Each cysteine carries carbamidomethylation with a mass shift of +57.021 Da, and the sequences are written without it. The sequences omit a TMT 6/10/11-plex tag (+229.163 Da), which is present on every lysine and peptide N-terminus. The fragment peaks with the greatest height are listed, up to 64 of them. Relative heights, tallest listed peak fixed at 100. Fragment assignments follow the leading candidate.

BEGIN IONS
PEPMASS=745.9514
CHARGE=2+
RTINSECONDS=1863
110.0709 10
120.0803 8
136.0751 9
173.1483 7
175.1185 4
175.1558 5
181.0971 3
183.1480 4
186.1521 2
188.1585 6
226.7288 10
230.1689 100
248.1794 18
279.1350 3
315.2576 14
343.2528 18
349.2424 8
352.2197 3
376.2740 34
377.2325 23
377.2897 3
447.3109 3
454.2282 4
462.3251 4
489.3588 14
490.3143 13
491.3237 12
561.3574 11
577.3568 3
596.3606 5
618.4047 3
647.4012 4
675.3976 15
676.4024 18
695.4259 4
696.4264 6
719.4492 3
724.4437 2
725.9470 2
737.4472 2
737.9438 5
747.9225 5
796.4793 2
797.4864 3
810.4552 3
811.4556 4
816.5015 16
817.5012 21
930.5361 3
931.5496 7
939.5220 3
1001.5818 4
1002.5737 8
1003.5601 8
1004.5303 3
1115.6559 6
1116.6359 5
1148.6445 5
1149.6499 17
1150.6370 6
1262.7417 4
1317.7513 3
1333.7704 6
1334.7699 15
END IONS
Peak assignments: y1 +K = 376.2740, y2 +I = 489.3588, y3 +E = 618.4047, y4 +T = 719.4492, y5 +P = 816.5015, y6 +N = 930.5361, y7 +A = 1001.5818, b1 +F = 377.2325, b2 +L = 490.3143, b3 +A = 561.3574, b4 +N = 675.3976, b7 +PTE = 1002.5737, b8 +I = 1115.6559, a1 = 349.2424, a2 = 462.3251, a4 = 647.4012, precursor-NH3^2 = 737.4472, immonium F = 120.0803, intact tag = 230.1689, b7 isotope = 1003.5601
ID: FLANPTEIK
Posterior probability: 99%
Mods: only the fixed ones | Matched intensity: 50% | Cleavages seen: 8 of 8 | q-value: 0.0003 | Order not shown by the fragments: none

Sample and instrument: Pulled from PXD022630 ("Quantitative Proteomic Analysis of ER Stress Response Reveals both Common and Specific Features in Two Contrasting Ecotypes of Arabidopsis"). The specimen is from Arabidopsis thaliana. Sample conditions: material: whole seedlings. Protease used: trypsin. How were the spectra acquired? On Q Exactive, using HCD.